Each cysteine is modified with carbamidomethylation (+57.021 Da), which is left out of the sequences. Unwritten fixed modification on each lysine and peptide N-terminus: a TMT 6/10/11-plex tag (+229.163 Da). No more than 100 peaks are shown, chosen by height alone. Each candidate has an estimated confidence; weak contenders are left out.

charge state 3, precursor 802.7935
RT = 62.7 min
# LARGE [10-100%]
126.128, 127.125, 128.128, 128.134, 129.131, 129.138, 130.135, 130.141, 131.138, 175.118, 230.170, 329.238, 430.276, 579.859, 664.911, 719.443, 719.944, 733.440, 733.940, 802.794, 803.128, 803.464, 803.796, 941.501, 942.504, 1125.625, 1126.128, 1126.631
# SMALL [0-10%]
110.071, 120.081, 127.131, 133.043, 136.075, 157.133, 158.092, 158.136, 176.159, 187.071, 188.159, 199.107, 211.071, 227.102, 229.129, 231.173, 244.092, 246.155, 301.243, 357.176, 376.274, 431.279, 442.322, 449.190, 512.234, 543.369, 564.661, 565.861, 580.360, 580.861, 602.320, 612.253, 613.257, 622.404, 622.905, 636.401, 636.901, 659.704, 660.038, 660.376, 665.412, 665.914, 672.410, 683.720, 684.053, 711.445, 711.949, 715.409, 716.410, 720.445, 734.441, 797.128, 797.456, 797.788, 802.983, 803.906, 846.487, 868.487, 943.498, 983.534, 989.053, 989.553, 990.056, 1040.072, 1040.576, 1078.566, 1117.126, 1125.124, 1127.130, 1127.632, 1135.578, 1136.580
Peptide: VLTEKELGHPEIGDAIAR
Confidence: 0.99
Competing matches: none in contention
Formula: C101[13C]8H182N26[15N]2O32 | Error: -4.0 ppm | Matched intensity: 81% | Backbone bonds with an ion: 13 of 17 | Protein: Farnesyl pyrophosphate synthase (Fdps, Q920E5) | Organism: Mus musculus | Order taken from the database: K5-E6, P10-E11, G13-D14, A15-I16
Explained peaks:
  110.071 Imm-H
  126.128 tag reporter
  127.125 tag reporter
  127.131 tag reporter
  128.128 tag reporter
  128.134 tag reporter
  129.131 tag reporter
  129.138 tag reporter
  130.135 tag reporter
  130.141 tag reporter
  131.138 tag reporter
  158.092 y1-NH3
  175.118 y1
  187.071 DA internal
  199.107 PE-CO internal
  227.102 PE internal
  229.129 y2-NH3
  230.170 tag ion
  231.173 tag ion 13C
  244.092 GDA internal
  246.155 y2
  301.243 a1
  329.238 b1
  357.176 IGDA internal
  430.276 y4
  431.279 y4 13C
  442.322 b2
  512.234 PEIGD internal
  543.369 b3
  579.859 b6^2+
  580.360 b6^2+ 13C
  580.861 b6^2+ 13C2
  602.320 y6
  636.401 b7^2+
  636.901 b7^2+ 13C
  664.911 b8^2+
  665.412 b8^2+ 13C
  665.914 b8^2+ 13C2
  672.410 b4
  715.409 y7
  716.410 y7 13C
  733.440 b9^2+
  733.940 b9^2+ 13C
  734.441 b9^2+ 13C2
  802.794 precursor^3+
  803.128 precursor^3+ 13C
  803.464 precursor^3+ 13C2
  803.796 precursor^3+ 13C3
  846.487 b11^2+
  941.501 y9
  942.504 y9 13C
  989.053 b14^2+
  989.553 b14^2+ 13C
  990.056 b14^2+ 13C2
  1078.566 y10
  1135.578 y11
  1136.580 y11 13C

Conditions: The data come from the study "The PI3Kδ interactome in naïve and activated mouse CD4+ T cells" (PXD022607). The sample was taken from Mus musculus. Recorded for this sample: material: CD4+ T cell blasts; extract: streptavidin affinity purification; mixed: p110δ-AviTag vs control pull-down, unstimulated vs TCR-stimulated. Digestion of the proteins employed trypsin. Fragment spectra were generated by HCD and measured on Q Exactive Plus.